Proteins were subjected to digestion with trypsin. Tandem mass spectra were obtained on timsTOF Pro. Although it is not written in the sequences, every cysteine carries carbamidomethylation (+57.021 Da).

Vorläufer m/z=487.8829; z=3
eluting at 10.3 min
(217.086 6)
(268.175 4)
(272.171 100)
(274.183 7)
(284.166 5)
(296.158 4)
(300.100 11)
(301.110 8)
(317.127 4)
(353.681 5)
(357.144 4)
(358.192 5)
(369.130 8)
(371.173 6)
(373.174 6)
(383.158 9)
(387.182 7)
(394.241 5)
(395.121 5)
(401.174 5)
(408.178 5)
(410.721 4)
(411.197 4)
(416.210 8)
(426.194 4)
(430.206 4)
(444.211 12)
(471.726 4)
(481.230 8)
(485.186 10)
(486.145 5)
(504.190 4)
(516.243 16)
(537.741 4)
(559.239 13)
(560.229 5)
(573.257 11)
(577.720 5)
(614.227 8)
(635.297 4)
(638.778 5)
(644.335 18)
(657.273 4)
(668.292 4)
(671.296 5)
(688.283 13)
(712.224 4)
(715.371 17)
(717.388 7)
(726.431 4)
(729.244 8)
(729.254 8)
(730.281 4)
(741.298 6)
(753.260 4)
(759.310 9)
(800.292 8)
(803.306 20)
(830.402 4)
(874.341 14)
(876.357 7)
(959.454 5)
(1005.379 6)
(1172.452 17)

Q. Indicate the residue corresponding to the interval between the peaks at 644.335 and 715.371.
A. With a residue mass of 71.037, alanine (A) matches the gap of 71.036.

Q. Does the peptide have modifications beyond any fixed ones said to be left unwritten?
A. No modification to report.

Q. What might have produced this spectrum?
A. QGMADEDAKEDPR (very high, 99%)

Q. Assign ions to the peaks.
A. 272.17 [y2], 300.10 [b3-NH3], 317.13 [b3], 358.19 [y6(2+)], 373.17 [int KED], 444.21 [int EDAK], 485.19 [b5-H2O], 516.24 [y4], 537.74 [y9(2+)], 573.26 [y10(2+)], 614.23 [b6-H2O], 638.78 [y11(2+)], 644.34 [y5], 715.37 [y6], 729.25 [b7-H2O], 800.29 [b8-H2O], 830.40 [y7], 959.45 [y8], 1172.45 [b11-H2O]

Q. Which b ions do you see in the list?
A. b3.

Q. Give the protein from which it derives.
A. Sec-independent protein translocase protein TatA (tatA, Q57DM5), residues 41 to 53.

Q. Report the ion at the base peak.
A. At m/z 272.171 the ion is y2, which denotes the last 2 residues (PR), charge 1+.

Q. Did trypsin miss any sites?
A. Yes, 1; the enzyme did not cut after K9.